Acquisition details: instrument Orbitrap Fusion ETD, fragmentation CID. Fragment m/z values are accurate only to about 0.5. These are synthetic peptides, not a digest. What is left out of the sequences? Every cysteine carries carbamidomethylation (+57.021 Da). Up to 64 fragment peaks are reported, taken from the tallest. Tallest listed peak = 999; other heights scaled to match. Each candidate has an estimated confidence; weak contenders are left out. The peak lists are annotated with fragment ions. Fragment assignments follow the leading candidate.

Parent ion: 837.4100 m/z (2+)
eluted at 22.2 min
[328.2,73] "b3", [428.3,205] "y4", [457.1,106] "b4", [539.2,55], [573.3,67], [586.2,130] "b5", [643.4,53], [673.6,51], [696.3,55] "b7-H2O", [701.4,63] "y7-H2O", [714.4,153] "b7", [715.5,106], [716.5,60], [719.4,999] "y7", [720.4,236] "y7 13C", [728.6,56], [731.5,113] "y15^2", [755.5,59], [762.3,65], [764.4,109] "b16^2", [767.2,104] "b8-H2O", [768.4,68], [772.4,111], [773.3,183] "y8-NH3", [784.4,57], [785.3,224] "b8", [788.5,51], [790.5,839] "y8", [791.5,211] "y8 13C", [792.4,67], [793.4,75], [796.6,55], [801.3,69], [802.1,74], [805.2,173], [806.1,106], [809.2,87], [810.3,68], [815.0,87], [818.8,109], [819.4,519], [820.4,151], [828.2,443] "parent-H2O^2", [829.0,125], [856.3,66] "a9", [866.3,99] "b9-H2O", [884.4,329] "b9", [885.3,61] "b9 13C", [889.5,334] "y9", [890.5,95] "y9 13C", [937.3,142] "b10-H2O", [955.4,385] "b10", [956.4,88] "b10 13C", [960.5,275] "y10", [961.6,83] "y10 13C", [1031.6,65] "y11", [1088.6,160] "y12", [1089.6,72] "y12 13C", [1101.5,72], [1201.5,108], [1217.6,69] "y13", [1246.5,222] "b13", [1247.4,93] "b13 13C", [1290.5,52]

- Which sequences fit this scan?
  PDDEEGAAVAPGHPLAK
Conf.: 99%

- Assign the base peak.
  The peak at m/z 719.4 comes from y7, that is, the last 7 residues (PGHPLAK), charge 1+.

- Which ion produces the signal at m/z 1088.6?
  m/z 1088.6 is identified as y12, representing the last 12 residues (GAAVAPGHPLAK), charge 1+.